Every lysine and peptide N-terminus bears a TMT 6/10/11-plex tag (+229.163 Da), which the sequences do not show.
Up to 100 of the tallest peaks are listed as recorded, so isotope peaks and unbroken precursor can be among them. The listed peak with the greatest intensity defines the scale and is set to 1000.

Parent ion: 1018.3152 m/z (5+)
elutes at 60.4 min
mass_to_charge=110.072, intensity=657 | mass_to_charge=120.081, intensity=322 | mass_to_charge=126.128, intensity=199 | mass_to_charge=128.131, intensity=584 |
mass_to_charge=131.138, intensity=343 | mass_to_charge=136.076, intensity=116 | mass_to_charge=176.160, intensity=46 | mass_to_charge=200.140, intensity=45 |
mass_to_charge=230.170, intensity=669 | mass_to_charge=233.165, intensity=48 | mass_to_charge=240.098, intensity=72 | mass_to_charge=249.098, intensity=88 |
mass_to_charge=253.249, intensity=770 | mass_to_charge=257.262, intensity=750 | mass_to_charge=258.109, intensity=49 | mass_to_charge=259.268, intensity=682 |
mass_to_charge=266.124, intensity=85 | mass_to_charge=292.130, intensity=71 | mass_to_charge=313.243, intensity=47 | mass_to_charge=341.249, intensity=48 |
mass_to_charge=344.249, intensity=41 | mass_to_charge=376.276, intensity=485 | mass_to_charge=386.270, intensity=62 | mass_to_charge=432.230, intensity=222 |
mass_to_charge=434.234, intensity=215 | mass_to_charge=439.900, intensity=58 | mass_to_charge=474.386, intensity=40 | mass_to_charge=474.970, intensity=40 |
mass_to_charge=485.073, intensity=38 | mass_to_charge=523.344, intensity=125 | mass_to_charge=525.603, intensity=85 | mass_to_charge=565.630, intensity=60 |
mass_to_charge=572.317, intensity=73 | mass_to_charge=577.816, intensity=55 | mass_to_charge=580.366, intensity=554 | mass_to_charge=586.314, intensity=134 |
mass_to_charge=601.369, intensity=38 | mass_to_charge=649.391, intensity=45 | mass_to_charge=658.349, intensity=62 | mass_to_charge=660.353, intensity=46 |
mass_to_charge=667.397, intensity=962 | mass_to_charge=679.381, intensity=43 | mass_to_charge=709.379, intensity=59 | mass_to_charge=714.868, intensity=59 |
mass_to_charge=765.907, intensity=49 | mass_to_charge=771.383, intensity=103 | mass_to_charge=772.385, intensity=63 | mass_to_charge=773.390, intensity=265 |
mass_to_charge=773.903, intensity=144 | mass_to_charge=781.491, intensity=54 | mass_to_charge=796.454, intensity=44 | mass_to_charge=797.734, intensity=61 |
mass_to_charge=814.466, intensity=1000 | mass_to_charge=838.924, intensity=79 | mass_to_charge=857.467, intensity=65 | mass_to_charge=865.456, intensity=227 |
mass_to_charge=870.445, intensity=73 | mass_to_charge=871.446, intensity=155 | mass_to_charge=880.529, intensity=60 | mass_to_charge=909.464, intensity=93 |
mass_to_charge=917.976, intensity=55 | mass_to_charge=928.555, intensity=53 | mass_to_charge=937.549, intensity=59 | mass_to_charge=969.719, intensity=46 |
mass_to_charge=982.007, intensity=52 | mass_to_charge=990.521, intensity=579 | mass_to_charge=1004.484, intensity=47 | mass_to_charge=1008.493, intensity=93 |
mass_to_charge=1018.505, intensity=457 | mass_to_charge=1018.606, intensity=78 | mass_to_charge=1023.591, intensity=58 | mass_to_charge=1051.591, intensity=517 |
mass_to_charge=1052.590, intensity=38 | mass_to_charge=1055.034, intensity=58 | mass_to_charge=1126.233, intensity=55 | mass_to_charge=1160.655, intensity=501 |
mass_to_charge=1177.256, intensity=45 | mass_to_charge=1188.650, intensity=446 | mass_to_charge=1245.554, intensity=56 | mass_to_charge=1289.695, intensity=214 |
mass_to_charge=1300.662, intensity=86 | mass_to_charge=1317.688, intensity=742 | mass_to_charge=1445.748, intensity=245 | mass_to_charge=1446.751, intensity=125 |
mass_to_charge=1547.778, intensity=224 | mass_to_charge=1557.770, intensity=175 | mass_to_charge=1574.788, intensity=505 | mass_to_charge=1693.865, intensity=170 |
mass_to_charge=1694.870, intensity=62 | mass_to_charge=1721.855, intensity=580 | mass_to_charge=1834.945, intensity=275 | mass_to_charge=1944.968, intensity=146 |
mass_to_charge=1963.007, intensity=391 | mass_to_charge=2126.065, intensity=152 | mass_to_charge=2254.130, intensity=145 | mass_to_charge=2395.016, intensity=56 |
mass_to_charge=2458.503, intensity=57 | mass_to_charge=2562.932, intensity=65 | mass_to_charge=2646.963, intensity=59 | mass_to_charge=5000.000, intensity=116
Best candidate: RFYLAGNHEQEFLQYQHQQGGKQEQENEGNNIFSGFK (confidence 0.99)
PTMs: only the fixed ones | Chemical formula: C218[13C]12H339N60[15N]3O68 | Share of listed intensity explained: 64% | Bonds covered: 19 of 36 | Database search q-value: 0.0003 | Stretches of unproven order: F2-A5, Q18-I32
Labelled peaks:
* 376.28 = y1
* 523.34 = y2
* 580.37 = y3
* 667.40 = y4
* 814.47 = y5
* 386.27 = b1
* 880.53 = b5
* 937.55 = b6
* 1051.59 = b7
* 1188.65 = b8
* 1317.69 = b9
* 439.90 = b9^3+
* 1445.75 = b10
* 1574.79 = b11
* 525.60 = b11^3+
* 1721.86 = b12
* 1834.95 = b13
* 917.98 = b13^2+
* 1963.01 = b14
* 982.01 = b14^2+
* 2126.07 = b15
* 2254.13 = b16
* 797.73 = b17^3+
* 649.39 = y4-18
* 796.45 = y5-18
* 1023.59 = y7-18
* 679.38 = b3-17
* 586.31 = b8-17^2+
* 714.87 = b10-17^2+
* 1557.77 = b11-17
* 909.46 = b13-17^2+
* 1055.03 = b15-17^2+
* 1160.66 = a8
* 1289.70 = a9
* 1693.87 = a12
* 240.10 = internal-EQ-18
* 258.11 = internal-EQ
* 266.12 = internal-QH
* 292.13 = internal-QY
* 110.07 = immonium H
* 120.08 = immonium F
* 136.08 = immonium Y
* 230.17 = tag ion
* 126.13 = reporter
* 128.13 = reporter
* 131.14 = reporter
* 1052.59 = b7 iso1
* 1446.75 = b10 iso1
* 1694.87 = a12 iso1

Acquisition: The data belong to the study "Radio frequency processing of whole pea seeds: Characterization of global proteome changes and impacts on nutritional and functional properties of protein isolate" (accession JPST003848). The biological material was derived from Lathyrus oleraceus subsp. oleraceus. Proteins were digested with trypsin. Instrument: Q Exactive.